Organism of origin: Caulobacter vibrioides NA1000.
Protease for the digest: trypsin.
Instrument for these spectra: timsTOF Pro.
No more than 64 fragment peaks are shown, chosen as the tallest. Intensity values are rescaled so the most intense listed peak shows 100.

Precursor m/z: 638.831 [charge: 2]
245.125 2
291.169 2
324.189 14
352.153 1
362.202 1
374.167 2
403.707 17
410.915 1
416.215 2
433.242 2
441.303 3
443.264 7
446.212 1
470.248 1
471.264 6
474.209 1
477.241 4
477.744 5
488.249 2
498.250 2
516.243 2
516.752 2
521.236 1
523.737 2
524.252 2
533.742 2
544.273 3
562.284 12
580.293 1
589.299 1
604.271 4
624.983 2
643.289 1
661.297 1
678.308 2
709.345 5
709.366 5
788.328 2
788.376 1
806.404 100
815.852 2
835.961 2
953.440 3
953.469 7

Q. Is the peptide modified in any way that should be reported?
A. Yes. To be listed: cyclisation to pyroglutamate on the N-terminus.

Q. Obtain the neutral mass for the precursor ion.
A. With 1.00728 as the proton mass, (m/z − 1.00728) × 2 = 1275.647 Da.

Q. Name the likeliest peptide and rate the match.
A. (-17.03)-QVLFPFEAASGK
Probability: 0.99
Also possible: none

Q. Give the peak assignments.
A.
* 291.169 = y3
* 324.189 = b3
* 362.202 = y4
* 403.707 = y8 2+
* 416.215 = y5-NH3
* 433.242 = y5
* 443.264 = a4
* 471.264 = b4
* 477.241 = y9 2+
* 477.744 = y9 2+ M+1
* 516.243 = internal-PFEAA
* 544.273 = y6-H2O
* 562.284 = y6
* 709.345 = y7
* 806.404 = y8
* 953.469 = y9

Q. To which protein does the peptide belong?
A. TonB-dependent outer membrane receptor (CCNA_01034, A0A0H3C8G9), residues 57 to 68.